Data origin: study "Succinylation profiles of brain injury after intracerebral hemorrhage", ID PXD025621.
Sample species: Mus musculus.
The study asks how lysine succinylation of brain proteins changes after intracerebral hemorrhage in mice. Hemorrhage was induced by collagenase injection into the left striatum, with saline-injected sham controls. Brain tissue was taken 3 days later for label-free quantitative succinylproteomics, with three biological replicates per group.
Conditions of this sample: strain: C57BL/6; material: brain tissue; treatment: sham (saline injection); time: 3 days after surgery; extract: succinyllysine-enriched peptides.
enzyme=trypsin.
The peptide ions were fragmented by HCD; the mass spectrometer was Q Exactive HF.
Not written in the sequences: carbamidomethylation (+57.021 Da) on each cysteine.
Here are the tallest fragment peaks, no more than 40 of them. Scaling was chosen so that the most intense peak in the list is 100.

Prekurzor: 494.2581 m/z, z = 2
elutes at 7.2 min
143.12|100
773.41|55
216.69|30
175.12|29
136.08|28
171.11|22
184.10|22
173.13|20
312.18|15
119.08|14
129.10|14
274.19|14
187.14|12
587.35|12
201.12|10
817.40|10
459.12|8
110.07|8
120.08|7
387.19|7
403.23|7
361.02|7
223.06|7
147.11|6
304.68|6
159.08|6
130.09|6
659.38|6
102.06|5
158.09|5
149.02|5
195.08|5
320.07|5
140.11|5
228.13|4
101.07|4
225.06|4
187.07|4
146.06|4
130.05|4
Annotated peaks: 175.12: y1; 274.19: y2; 403.23: y3; 817.40: y6; 171.11: b2; 228.13: b3; 158.09: y1-NH3; 143.12: a2; 102.06: immonium E
Assignment: AVGEK(succ)EVR
Probability: 0.98
Monoisotopic mass: 986.5033 Da | Protein: NADH dehydrogenase [ubiquinone] 1 alpha subcomplex subunit 9, mitochondrial (Ndufa9, Q9DC69) | Protein positions: 185-192 | Order not fixed by the main ion series: A1-V2, E4-K5